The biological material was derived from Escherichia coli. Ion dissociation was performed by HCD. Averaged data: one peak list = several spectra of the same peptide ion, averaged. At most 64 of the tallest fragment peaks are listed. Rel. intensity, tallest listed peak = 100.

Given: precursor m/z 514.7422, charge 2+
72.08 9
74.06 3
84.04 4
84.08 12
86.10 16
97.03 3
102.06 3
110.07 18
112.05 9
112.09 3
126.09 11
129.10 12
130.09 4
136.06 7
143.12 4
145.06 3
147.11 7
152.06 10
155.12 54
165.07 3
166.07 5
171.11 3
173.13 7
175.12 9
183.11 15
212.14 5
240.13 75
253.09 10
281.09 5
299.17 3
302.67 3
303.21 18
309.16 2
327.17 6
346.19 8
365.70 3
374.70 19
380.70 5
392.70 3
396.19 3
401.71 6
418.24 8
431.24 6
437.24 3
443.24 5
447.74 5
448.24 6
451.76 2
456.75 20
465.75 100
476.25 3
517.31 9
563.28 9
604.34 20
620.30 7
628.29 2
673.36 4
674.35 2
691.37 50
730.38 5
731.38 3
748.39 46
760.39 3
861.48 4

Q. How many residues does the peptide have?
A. It contains 9 residues.

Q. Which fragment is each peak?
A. y1 +K = 147.11, y2 +R = 303.21, y3 +D = 418.24, y4 +V = 517.31, y5 +S = 604.34, y5^2+ = 302.67, y6 +S = 691.37, y6^2+ = 346.19, y7 +G = 748.39, y7^2+ = 374.70, y8 +L = 861.48, y8^2+ = 431.24, b2 +S[+79.9663]L = 281.09, y1-H2O = 129.10, y1-NH3 = 130.09, y6-H2O = 673.36, y6-NH3 = 674.35, y7-H2O = 730.38, y7-H2O^2+ = 365.70, b2-H3PO4 = 183.11, b3-H3PO4 = 240.13, b4-H3PO4 = 327.17, b7-H3PO4 = 628.29, b8-H3PO4^2+ = 392.70, a2 = 253.09, prec-H3PO4^2+ = 465.75, internal LG-CO = 143.12, internal GS = 145.06, internal LG = 171.11, imm V = 72.08, imm K-NH3 = 84.08, imm L/I = 86.10, imm R-NH3 = 112.09, y7-H2O iso1 = 731.38

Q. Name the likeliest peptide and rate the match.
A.
  S[+79.9663]LGSSVDRK (confidence 0.99)

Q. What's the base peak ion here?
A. m/z 465.75 corresponds to prec-H3PO4^2+, i.e. the whole peptide after loss of phosphoric acid.